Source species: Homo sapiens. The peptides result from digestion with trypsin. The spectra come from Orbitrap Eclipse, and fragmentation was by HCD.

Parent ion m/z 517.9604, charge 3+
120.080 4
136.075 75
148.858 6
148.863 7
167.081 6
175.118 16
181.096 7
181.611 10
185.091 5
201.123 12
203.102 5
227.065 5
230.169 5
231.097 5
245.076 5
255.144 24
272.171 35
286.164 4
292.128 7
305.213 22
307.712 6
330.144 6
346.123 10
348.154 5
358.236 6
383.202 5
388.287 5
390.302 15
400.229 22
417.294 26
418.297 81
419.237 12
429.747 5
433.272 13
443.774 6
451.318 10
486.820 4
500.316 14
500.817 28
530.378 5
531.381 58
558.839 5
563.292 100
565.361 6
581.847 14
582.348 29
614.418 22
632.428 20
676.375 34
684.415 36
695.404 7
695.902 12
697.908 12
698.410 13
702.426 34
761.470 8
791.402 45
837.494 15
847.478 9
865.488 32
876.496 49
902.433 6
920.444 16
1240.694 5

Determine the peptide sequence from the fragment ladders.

Neutral mass 1550.859 Da (precursor m/z 517.9604, 3+).

y ladder from the C-terminus, baseline water + proton = 19.018:
y1 175.118: +156.100 = R
y2 272.171: +97.053 = P
y3 400.229: +128.058 = Q
y4 563.292: +163.063 = Y
y5 676.375: +113.083 = L/I
y6 791.402: +115.027 = D
y7 920.444: +129.042 = E
The last y ion falls 631.42 short of MH+, which corresponds to an open gap

The b series is read from the N-terminus and starts from a proton (1.007):
b1 418.297: +417.290 = L/I with the terminal +304.21
b2 531.381: +113.084 = L/I
b3 632.428: +101.047 = T
b4 761.470: +129.042 = E
b5 876.496: +115.026 = D

Record: peptide [TMTpro]-LLTEDIYQPR, matched; mass 1550.863 Da, calculated. Note that the steps do not separate L from I.

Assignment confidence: 99%
Peak annotations: immonium Y at 136.08, y1 at 175.12, internal TE-CO at 203.10, internal ED-H2O at 227.07, internal TE at 231.10, internal ED at 245.08, y2-NH3 at 255.14, y2 at 272.17, internal YQ at 292.13, cleaved tag at 305.21, internal TED at 346.12, y3-NH3 at 383.20, a1 at 390.30, y3 at 400.23, b1 at 418.30, b2 at 531.38, y4 at 563.29, b3-H2O at 614.42, b3 at 632.43, y5 at 676.38, b4 at 761.47, y6 at 791.40, b5 at 876.50, y7-H2O at 902.43, y7 at 920.44